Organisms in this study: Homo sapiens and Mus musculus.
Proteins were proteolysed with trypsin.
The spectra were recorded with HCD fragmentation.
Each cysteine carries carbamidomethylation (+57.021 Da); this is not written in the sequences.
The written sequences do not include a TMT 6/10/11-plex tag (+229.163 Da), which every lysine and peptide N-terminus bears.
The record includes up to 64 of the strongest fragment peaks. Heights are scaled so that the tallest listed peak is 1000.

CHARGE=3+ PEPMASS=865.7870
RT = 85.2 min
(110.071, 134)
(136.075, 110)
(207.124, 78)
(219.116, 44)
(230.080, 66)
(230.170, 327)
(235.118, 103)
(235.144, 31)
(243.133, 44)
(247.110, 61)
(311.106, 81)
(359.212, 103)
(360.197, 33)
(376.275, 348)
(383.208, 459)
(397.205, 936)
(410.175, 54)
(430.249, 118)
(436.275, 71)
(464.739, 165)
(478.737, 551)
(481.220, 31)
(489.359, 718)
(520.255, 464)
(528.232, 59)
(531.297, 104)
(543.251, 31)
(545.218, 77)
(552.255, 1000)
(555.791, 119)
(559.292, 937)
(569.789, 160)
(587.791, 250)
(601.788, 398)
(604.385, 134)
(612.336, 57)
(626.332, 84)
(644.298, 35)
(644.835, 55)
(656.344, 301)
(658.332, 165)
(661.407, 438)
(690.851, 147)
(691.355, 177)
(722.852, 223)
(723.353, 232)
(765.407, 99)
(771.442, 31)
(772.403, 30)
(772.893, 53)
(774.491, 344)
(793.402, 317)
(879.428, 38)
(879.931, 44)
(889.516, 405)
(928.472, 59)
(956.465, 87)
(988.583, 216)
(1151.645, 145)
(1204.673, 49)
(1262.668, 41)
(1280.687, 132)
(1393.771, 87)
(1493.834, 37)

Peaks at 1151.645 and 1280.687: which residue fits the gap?
A difference of 129.042 is observed; it matches glutamate (E), residue mass 129.043.

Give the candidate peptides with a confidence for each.
EAEPHYM(ox)VLEYVDLGDLK, very strong

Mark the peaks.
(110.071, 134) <immonium H>
(136.075, 110) <immonium Y>
(207.124, 78) <int(PH-CO)>
(219.116, 44) <int(M(ox)V-CO)>
(230.080, 66) <?>
(230.170, 327) <tag ion>
(235.118, 103) <int(PH)>
(235.144, 31) <?>
(243.133, 44) <int(LE)>
(247.110, 61) <int(M(ox)V)>
(311.106, 81) <int(YM(ox))>
(359.212, 103) <b1>
(360.197, 33) <int(M(ox)VL)>
(376.275, 348) <y1>
(383.208, 459) <?>
(397.205, 936) <b5^2+>
(410.175, 54) <int(YM(ox)V)>
(430.249, 118) <b2>
(436.275, 71) <?>
(464.739, 165) <?>
(478.737, 551) <b6^2+>
(481.220, 31) <?>
(489.359, 718) <y2>
(520.255, 464) <?>
(528.232, 59) <?>
(531.297, 104) <a3>
(543.251, 31) <b7-H2O^2+>
(545.218, 77) <int(PHYM(ox))>
(552.255, 1000) <b7^2+>
(555.791, 119) <?>
(559.292, 937) <b3>
(569.789, 160) <?>
(587.791, 250) <?>
(601.788, 398) <b8^2+>
(604.385, 134) <y3>
(612.336, 57) <?>
(626.332, 84) <?>
(644.298, 35) <?>
(644.835, 55) <?>
(656.344, 301) <b4>
(658.332, 165) <b9^2+>
(661.407, 438) <y4>
(690.851, 147) <?>
(691.355, 177) <?>
(722.852, 223) <b10^2+>
(723.353, 232) <b10^2+ iso1>
(765.407, 99) <a5>
(771.442, 31) <?>
(772.403, 30) <?>
(772.893, 53) <?>
(774.491, 344) <y5>
(793.402, 317) <b5>
(879.428, 38) <?>
(879.931, 44) <?>
(889.516, 405) <y6>
(928.472, 59) <a6>
(956.465, 87) <b6>
(988.583, 216) <y7>
(1151.645, 145) <y8>
(1204.673, 49) <?>
(1262.668, 41) <?>
(1280.687, 132) <y9>
(1393.771, 87) <y10>
(1493.834, 37) <?>

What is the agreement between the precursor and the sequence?
Using the theoretical m/z of 865.7854, one obtains an error of +1.8 ppm.

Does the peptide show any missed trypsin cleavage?
None.

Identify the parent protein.
Inactive tyrosine-protein kinase 7 (PTK7, Q13308, Homo sapiens), residues 867 to 884; the same sequence is also encoded elsewhere (other genes: 1).